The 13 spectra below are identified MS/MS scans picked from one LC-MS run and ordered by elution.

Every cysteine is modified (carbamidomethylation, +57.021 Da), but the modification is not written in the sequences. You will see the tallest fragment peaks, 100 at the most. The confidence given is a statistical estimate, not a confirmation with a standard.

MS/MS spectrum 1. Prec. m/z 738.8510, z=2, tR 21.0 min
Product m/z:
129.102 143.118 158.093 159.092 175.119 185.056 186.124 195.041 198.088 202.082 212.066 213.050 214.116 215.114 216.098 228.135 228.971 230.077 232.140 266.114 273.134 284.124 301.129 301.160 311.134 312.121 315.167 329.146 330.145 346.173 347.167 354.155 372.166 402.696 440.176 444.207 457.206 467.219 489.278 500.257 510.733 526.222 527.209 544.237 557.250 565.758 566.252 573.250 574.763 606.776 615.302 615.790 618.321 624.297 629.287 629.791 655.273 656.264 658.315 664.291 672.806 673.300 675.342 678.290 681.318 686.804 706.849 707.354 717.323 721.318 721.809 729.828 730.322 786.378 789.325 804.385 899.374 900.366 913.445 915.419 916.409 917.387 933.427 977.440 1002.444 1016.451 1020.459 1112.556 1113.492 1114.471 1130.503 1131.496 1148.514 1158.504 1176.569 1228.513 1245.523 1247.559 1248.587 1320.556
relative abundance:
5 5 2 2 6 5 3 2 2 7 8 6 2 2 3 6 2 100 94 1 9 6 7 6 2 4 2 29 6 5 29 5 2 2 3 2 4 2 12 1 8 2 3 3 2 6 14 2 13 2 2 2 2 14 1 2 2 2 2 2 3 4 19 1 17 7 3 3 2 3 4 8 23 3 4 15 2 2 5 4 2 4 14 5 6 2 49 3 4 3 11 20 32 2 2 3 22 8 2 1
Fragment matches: y1-H2O 129.102; W immonium 159.092; a2 273.134; b2 301.129; b3-H2O 354.155; b3 372.166; b4 500.257; p-CH4SO^2+ 706.849; p-CH4SO^2+ isotope 707.354; y6-CH4SO 717.323; y8-CH4SO 913.445; y8 977.440; y10 1176.569
Candidate sequences: {"HYAKPVGEDM[Oxidation]WK": "90%"}
Modified residues: oxidation on M10; Elemental formula: C67H97N17O19S; Residues the ladder does not order: H1-Y2, P5-K12

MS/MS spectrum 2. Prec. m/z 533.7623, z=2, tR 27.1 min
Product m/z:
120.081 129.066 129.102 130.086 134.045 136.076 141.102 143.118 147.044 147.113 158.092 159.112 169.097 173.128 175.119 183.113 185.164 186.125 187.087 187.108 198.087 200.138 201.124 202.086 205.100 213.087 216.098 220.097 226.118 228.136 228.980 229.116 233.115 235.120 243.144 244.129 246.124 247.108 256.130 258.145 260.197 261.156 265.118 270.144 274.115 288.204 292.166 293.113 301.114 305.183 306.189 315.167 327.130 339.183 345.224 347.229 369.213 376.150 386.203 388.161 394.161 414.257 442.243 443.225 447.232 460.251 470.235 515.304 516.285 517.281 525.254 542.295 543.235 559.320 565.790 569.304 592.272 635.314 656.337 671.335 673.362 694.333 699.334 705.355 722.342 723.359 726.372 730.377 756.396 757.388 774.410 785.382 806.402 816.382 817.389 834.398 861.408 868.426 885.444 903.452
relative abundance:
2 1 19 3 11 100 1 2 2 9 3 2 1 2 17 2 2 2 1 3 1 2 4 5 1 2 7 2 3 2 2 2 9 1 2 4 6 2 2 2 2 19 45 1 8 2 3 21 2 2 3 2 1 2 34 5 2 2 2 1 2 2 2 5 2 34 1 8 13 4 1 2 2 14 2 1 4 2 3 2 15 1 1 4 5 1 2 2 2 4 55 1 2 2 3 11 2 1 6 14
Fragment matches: Y immonium 136.076; y1-NH3 158.092; y1 175.119; int TN-H2O 198.087; int TN 216.098; a2 265.118; y2 288.204; b2 293.113; int TNV 315.167; y3 345.224; b3-H2O 376.150; b3 394.161; y4-H2O 442.243; y4-NH3 443.225; y4 460.251; p-NH3^2+ 525.254; y5-NH3 542.295; y5 559.320; y6-NH3 656.337; y6 673.362; y7-H2O 756.396; y7-NH3 757.388; y7 774.410; y8-H2O 885.444; y8 903.452
Candidate sequences: {"YETNVDGLR": "99%"}
Modified residues: none; Elemental formula: C45H71N13O17; Residues the ladder does not order: none

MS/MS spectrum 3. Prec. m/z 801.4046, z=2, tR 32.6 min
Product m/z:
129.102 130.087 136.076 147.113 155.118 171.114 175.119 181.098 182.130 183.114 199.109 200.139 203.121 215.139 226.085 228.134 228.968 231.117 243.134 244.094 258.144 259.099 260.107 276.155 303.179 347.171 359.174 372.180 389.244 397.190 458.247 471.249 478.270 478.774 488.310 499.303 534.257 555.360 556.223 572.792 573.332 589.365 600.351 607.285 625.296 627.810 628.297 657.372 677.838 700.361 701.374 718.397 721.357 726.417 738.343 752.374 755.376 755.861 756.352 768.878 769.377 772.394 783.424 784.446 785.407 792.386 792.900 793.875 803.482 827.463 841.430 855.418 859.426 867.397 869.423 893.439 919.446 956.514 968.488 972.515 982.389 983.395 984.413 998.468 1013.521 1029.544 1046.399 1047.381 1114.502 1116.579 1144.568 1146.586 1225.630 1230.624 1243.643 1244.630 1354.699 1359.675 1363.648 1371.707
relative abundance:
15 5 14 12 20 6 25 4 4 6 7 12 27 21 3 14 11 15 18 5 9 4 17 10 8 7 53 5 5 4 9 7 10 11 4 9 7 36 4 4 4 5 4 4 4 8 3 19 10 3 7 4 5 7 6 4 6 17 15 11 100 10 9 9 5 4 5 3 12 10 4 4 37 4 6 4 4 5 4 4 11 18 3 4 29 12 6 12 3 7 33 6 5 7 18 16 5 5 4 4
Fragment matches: y1-H2O 129.102; y1-NH3 130.087; y1 147.113; a2 203.121; b2 231.117; y2-H2O 258.144; y2 276.155; b3 359.174; y3 389.244; b4 458.247; y4 488.310; y10^2+ 572.792; y5 589.365; b11^2+ 607.285; b6-H2O 628.297; y12-NH3^2+ 677.838; y6 726.417; p-H2O^2+ 792.386; p-NH3^2+ 792.900; y7 827.463; y8 956.514; y9 1013.521; b10 1114.502; y10 1144.568; y11-H2O 1225.630; y11 1243.643; y12 1371.707
Candidate sequences: {"VMQVMGETHTVIEK": "99%"}
Modified residues: none; Elemental formula: C68H116N18O22S2; Residues the ladder does not order: V1-M2

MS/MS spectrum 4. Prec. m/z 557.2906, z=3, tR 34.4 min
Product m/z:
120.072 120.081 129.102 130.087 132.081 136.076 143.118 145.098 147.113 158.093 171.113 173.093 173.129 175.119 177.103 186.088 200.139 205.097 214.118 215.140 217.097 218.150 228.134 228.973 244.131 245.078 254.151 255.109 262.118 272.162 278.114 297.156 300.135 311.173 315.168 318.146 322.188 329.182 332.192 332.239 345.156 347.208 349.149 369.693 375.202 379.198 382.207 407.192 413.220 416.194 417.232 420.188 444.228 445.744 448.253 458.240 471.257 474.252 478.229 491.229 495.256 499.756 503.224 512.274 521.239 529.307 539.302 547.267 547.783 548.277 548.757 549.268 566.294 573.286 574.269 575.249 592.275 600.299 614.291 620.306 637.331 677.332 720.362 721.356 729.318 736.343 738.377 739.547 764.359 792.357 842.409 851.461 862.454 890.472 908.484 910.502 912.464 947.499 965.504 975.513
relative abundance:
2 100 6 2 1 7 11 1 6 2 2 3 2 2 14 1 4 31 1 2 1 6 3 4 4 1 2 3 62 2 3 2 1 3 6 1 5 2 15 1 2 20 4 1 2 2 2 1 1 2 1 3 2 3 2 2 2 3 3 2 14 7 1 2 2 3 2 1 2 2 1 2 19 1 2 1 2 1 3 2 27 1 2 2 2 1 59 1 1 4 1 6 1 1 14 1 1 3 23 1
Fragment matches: F immonium 120.081; y1-H2O 129.102; y1-NH3 130.087; Y immonium 136.076; y1 147.113; y2-H2O 200.139; int GVG 214.118; b2-H2O 217.097; y2 218.150; y3-NH3 315.168; y3 332.192; b3-H2O 345.156; int YNA 349.149; y4-NH3 478.229; y4 495.256; b8 890.472
Candidate sequences: {"FSQFIPIGVGEYNAK": "90%"}
Modified residues: none; Elemental formula: C79H116N18O22; Residues the ladder does not order: F1-G8, V9-E11

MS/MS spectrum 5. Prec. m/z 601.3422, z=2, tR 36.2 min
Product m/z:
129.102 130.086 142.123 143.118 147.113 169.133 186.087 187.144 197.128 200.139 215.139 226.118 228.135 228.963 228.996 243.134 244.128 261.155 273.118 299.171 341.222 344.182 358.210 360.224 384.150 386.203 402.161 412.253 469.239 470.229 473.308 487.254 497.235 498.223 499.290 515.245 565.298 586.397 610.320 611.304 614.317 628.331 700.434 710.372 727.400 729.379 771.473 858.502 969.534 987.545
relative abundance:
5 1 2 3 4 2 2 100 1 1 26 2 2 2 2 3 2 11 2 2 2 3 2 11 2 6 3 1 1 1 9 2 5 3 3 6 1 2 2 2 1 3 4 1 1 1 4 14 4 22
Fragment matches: y1-H2O 129.102; y1-NH3 130.086; y1 147.113; int AN 186.087; a2 187.144; b2-H2O 197.128; int NI-CO 200.139; b2 215.139; int NI 228.135; int LE 243.134; y2-NH3 244.128; y2 261.155; int SAN 273.118; int ANI 299.171; b3 344.182; y3 360.224; int SANI 386.203; int ESAN 402.161; int ANII 412.253; y4 473.308; y5 586.397; y6 700.434; b7 729.379; y7 771.473; y8 858.502; y9-H2O 969.534; y9 987.545
Candidate sequences: {"TLESANIIVNK": "99%"}
Modified residues: none; Elemental formula: C52H92N14O18; Residues the ladder does not order: T1-L2

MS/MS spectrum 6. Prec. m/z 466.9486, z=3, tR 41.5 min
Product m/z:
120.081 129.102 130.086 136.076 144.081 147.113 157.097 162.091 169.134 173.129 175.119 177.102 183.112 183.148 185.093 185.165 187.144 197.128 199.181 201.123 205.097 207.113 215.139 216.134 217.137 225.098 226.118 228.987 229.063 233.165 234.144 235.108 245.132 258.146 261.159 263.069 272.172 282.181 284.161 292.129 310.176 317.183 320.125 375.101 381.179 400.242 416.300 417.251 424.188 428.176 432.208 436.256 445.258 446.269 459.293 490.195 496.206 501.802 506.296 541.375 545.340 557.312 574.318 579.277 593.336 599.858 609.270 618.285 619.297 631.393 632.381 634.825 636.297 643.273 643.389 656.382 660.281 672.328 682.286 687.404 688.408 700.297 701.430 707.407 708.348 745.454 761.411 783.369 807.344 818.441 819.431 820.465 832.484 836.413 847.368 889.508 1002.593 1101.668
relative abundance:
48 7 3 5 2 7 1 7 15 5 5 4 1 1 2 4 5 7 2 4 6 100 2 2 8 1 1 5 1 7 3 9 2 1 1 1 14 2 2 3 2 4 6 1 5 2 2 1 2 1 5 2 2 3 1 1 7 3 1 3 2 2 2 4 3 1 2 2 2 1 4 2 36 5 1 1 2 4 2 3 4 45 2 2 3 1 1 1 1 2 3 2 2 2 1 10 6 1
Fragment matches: y1-H2O 129.102; y1-NH3 130.086; y1 147.113; b3 284.161; y3 416.300; y8-H2O^2+ 436.256; y8^2+ 445.258; y9^2+ 501.802; y4 545.340; y5 632.381; y6 745.454; y7 832.484; y8 889.508; y9 1002.593
Candidate sequences: {"VSPLIGSLSEIRK": "90%"}
Modified residues: none; Elemental formula: C62H111N17O19; Residues the ladder does not order: V1-P3, I11-R12
Further peaks fit a co-eluting peptide: SFGFDM[Oxidation]SK (2+, m/z 467.70): y2 234.144; b2 235.108; b3 292.129; y3 381.179; y4 496.206; y5 643.273; y6 700.297; y7 847.368

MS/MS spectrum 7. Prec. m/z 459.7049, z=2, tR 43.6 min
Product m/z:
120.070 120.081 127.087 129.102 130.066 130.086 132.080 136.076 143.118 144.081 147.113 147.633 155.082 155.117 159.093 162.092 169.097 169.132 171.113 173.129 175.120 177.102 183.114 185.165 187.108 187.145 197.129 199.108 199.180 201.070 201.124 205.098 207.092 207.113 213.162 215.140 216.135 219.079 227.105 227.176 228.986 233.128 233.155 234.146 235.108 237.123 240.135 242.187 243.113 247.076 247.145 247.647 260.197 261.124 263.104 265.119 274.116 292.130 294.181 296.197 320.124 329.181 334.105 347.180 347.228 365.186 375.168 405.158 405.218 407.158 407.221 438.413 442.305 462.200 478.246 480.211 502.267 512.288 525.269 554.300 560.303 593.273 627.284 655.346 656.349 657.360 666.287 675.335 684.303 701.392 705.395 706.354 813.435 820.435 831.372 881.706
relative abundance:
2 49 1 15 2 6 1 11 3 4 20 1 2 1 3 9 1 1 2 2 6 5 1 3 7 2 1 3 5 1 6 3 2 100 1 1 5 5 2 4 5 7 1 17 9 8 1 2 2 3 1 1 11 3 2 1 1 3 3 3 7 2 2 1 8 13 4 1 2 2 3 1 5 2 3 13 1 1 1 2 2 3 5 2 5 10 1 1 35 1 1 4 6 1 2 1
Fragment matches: F immonium 120.081; y1-H2O 129.102; y1-NH3 130.086; y1 147.113; int FG-CO 177.102; int MS-H2O 201.070; int FG 205.098; a2 207.113; y2-H2O 216.135; int MS 219.079; y2 234.146; b2 235.108; int DM 247.076; int FD 263.104; b3-H2O 274.116; b3 292.130; int GFD 320.124; int DMS 334.105; y3-H2O 347.180; y3 365.186; y4-H2O 462.200; y4 480.211; y5 627.284; y6-H2O 666.287; y6 684.303; y7 831.372
Candidate sequences: {"SFGFDMSK": "99%"}
Modified residues: none; Elemental formula: C41H59N9O13S; Residues the ladder does not order: none

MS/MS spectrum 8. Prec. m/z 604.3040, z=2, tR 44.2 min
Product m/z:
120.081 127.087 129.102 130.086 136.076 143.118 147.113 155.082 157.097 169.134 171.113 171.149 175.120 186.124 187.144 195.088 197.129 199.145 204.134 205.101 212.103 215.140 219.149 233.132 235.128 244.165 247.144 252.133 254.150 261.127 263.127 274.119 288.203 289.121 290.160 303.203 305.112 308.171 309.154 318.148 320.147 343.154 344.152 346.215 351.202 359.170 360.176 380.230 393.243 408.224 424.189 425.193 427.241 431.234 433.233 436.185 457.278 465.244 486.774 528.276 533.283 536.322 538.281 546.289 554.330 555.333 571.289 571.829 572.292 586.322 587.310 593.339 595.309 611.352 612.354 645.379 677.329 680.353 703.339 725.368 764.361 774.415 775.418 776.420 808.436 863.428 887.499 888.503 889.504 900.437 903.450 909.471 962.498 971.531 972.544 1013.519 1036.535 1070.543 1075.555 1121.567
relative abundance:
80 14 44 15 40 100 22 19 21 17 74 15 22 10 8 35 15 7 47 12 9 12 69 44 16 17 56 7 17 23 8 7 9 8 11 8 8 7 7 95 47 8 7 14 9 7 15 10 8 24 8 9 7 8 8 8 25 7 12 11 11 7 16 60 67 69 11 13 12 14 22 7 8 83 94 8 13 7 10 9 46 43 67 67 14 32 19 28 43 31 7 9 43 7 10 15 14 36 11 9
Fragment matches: F immonium 120.081; Y immonium 136.076; y1 175.120; b2 195.088; b3-H2O 290.160; b3 308.171; y5 533.283; y6 680.353; y8 900.437; y9 1013.519; y10 1070.543
Candidate sequences: {"HGIGYFPFGGR": "90%"}
Modified residues: none; Elemental formula: C58H78N16O13; Residues the ladder does not order: G4-Y5, P7-G10

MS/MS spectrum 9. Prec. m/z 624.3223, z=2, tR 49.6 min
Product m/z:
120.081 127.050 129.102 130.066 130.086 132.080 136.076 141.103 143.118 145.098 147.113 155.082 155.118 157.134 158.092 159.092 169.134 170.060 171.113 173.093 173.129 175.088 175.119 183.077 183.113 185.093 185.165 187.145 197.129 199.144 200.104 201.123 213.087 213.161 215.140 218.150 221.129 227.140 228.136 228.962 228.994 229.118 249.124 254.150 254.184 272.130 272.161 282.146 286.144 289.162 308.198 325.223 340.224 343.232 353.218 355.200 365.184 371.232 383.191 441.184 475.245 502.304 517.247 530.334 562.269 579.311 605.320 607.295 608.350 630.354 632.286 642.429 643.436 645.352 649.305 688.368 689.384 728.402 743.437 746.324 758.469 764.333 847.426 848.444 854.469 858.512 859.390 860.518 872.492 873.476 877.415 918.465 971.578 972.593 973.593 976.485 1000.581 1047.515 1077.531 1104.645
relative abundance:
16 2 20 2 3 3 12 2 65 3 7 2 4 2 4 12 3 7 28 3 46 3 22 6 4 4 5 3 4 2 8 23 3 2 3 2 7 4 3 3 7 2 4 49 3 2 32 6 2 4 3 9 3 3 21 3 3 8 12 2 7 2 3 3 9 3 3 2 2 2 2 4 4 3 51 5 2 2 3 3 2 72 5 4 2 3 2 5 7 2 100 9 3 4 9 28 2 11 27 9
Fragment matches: a2 143.118; y1-NH3 158.092; W immonium 159.092; b2 171.113; int TV-CO 173.129; y1 175.119; int TV-H2O 183.113; int VL-CO 185.165; int IT-CO 187.145; int IT-H2O 197.129; int TV 201.123; int VL 213.161; int IT 215.140; int LD 229.118; b3-H2O 254.150; b3 272.161; y2 289.162; a4 343.232; b4-H2O 353.218; b4 371.232; y3 475.245; y4 562.269; y5-NH3 632.286; y5 649.305; y6-H2O 746.324; y6 764.333; y7 877.415; y8 976.485; y9 1077.531
Candidate sequences: {"GITVLDSSWNR": "99%"}
Modified residues: none; Elemental formula: C54H86N16O18; Residues the ladder does not order: G1-I2

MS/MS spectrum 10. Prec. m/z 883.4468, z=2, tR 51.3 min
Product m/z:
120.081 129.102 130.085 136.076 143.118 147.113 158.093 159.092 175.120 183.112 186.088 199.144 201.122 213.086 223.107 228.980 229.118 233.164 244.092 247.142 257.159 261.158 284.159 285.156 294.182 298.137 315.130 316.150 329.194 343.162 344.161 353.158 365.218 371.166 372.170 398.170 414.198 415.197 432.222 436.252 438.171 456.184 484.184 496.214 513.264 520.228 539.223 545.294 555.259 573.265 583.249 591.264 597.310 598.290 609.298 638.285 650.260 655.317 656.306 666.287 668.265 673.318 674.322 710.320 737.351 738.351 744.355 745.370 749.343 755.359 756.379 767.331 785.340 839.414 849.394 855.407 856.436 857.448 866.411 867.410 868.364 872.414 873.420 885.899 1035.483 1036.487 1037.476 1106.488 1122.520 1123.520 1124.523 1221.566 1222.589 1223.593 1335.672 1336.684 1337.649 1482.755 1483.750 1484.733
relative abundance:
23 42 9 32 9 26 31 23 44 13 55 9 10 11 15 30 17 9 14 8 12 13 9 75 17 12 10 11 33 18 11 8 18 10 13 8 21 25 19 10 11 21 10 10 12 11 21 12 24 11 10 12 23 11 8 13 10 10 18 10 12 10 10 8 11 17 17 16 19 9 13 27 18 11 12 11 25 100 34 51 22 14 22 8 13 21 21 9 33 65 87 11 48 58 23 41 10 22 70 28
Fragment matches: F immonium 120.081; Y immonium 136.076; a2 158.093; y1 175.120; b2 186.088; a3 257.159; b3 285.156; int AEN 315.130; y3 329.194; b4-NH3 415.197; b4 432.222; y6-H2O 655.317; y6-NH3 656.306; y6 673.318; y7 744.355; y8-NH3 855.407; y8 872.414; y9 1035.483; y10 1122.520; y11 1221.566; b11 1222.589; b11 isotope 1223.593
Candidate sequences: {"NAVFLVSYQAENTPGR": "99%"}
Modified residues: none; Elemental formula: C78H120N22O25; Residues the ladder does not order: N1-A2, N12-T13, P14-G15

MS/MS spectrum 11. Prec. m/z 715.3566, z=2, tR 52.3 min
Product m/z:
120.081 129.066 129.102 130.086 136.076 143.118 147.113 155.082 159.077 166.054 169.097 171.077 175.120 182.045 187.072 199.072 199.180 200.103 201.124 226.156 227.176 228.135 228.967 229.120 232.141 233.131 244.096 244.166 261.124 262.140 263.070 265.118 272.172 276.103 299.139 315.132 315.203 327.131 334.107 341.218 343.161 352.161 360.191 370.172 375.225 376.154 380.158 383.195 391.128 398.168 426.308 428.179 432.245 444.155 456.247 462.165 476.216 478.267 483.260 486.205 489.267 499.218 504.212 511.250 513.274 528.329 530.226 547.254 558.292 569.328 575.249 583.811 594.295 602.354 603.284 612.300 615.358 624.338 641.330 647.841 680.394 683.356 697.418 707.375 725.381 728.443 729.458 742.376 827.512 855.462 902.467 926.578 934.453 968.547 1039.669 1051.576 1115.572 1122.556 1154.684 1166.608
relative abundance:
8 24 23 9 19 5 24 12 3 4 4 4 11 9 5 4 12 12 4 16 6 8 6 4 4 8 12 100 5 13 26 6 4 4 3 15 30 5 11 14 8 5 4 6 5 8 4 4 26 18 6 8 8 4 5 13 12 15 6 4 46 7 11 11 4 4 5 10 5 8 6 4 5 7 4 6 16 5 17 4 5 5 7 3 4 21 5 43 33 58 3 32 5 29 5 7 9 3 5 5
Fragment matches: b2 129.066; y1-H2O 129.102; y1-NH3 130.086; Y immonium 136.076; y1 147.113; b3 200.103; y2-H2O 226.156; y2 244.166; b4 315.132; y3 315.203; int ADM[Oxidation] 334.107; int DM[Oxidation]I 376.154; int GADM[Oxidation] 391.128; b5-CH4SO 398.168; int TYY 428.179; b5-H2O 444.155; b5 462.165; y4 478.267; int TYYA 499.218; b6-CH4SO 511.250; a6 547.254; y9^2+ 558.292; b6 575.249; b7-CH4SO 624.338; y5 641.330; p-CH4SO^2+ 683.356; b8-CH4SO 725.381; y6 742.376; y7 855.462; y8 968.547; y9-CH4SO 1051.576; y9 1115.572; y10-CH4SO 1166.608
Candidate sequences: {"AGADM[Oxidation]ILTYYAPK": "99%"}
Modified residues: oxidation on M5; Elemental formula: C65H100N14O20S; Residues the ladder does not order: A1-G2

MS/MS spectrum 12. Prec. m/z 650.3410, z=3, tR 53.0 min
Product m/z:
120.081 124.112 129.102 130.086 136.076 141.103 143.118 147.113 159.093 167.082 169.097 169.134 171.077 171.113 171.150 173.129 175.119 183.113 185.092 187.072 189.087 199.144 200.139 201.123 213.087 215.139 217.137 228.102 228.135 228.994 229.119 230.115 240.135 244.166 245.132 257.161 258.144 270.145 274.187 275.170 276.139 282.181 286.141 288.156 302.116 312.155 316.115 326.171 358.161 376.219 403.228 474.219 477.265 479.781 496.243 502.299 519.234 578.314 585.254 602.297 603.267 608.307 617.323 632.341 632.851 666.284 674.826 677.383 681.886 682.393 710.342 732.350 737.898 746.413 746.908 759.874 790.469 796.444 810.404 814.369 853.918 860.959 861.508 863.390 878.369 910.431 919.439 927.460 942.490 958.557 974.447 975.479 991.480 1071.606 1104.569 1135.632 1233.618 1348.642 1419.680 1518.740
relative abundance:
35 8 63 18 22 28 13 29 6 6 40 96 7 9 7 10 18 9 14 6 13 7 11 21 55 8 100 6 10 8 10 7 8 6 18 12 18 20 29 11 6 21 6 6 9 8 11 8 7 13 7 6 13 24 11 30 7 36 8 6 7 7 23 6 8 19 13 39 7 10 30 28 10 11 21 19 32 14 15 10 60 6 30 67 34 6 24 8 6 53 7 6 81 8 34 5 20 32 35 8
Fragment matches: F immonium 120.081; y1-H2O 129.102; y1-NH3 130.086; y1 147.113; y2-H2O 257.161; y2-NH3 258.144; y2 275.170; b2 276.139; int LPA 282.181; int PDL 326.171; y3 376.219; y4 477.265; y9^2+ 479.781; y5 578.314; b5-CH4SO 602.297; b5 666.284; y6 677.383; y7 790.469; b7-CH4SO 814.369; y8 861.508; b7 878.369; b8-CH4SO 927.460; y9 958.557
Candidate sequences: {"M[Oxidation]KENFPDLPALVTTTQK": "99%"}
Modified residues: oxidation on M1; Elemental formula: C86H141N21O28S; Residues the ladder does not order: M1-K2, E3-F5, P6-D7
Further peaks fit a co-eluting peptide: IMSTVADELKMDDVEVR (3+, m/z 650.99): y1 175.119; b2 245.132; y2 274.187; y3 403.228; y4 502.299; y5 617.323; y6 732.350; y7 863.390; y9 1104.569; y10 1233.618; y11 1348.642; y12 1419.680; y13 1518.740

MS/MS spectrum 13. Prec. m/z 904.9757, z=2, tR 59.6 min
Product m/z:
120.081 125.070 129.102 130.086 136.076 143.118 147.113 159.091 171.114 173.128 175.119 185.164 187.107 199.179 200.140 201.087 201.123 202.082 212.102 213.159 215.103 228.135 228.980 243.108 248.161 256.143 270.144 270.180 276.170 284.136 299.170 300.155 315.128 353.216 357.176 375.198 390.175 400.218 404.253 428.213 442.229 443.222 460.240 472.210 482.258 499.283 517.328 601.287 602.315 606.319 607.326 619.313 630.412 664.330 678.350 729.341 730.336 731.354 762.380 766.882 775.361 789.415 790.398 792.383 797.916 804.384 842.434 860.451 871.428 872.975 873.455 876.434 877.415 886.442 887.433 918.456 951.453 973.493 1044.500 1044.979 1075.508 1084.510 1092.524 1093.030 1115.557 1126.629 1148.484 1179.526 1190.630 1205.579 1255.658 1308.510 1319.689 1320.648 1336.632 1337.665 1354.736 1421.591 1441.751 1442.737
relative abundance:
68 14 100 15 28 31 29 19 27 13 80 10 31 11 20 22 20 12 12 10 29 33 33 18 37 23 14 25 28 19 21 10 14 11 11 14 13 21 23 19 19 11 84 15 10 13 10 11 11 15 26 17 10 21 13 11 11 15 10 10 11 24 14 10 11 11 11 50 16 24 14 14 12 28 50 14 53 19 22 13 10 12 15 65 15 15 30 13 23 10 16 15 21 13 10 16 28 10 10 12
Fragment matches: F immonium 120.081; y1-H2O 129.102; y1-NH3 130.086; y1 147.113; a2 187.107; b2 215.103; y2 248.161; y4 404.253; y5 517.328; b5-H2O 601.287; b5 619.313; y6 630.412; y14-NH3^2+ 789.415; y14^2+ 797.916; b7 804.384; p-CH4SO^2+ 872.975; b10 1179.526; y11 1190.630; y12 1319.689
Candidate sequences: {"DVFKEGQLM[Oxidation]DIIGVTK": "99%"}
Modified residues: oxidation on M9; Elemental formula: C80H133N19O26S; Residues the ladder does not order: D1-V2, F3-K4, G6-Q7, L8-D10, G13-V14
Further peaks fit a co-eluting peptide: NQFLCPGSYMMSYGR (2+, m/z 905.89): y1 175.119; b2 243.108; b3 390.175; y10 1148.484; y11 1308.510; y12 1421.591

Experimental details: Sample details: organism: Metallosphaera javensis; material: whole cells; treatment: none (host monoculture). The proteins underwent trypsin digestion. Fragmentation was carried out by HCD, with Orbitrap Exploris 480 as the instrument.